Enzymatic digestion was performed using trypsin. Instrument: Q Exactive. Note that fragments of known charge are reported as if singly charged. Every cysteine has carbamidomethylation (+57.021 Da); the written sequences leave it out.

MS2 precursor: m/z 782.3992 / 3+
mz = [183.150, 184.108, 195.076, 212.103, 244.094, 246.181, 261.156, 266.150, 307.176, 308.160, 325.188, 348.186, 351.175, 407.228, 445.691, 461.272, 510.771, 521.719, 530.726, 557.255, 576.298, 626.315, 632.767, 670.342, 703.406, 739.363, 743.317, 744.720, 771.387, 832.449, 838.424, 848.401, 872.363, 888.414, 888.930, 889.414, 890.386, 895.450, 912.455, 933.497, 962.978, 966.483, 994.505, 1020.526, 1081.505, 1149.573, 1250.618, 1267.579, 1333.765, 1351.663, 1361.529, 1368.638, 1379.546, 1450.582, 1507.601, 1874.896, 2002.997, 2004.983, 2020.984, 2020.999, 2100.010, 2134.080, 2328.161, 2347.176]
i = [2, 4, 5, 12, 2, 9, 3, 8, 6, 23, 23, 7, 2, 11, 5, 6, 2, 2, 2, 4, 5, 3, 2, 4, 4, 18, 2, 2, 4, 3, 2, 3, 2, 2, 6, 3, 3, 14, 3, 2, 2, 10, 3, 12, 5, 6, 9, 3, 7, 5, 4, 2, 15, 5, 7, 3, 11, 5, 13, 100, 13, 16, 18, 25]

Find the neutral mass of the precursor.
Take the m/z, subtract 1.00728, multiply what remains by 3, and you get 2344.176 Da.

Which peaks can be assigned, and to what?
184.11: a2 | 195.08: b2-NH3 | 212.10: b2 | 246.18: y2 | 307.18: b3-H2O | 308.16: b3-NH3 | 325.19: b3 | 510.77: y9^2 | 557.26: PTKDD internal | 670.34: PTKDDI internal | 703.41: y6 | 832.45: y7 | 933.50: y8 | 1020.53: y9 | 1149.57: y10 | 1250.62: y11 | 1351.66: y12 | 2003.00: y18-H2O | 2021.00: y18 | 2100.01: b19 | 2134.08: y19

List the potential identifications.
* NPLPTKDDITTESTETRAEVK - very high, 99%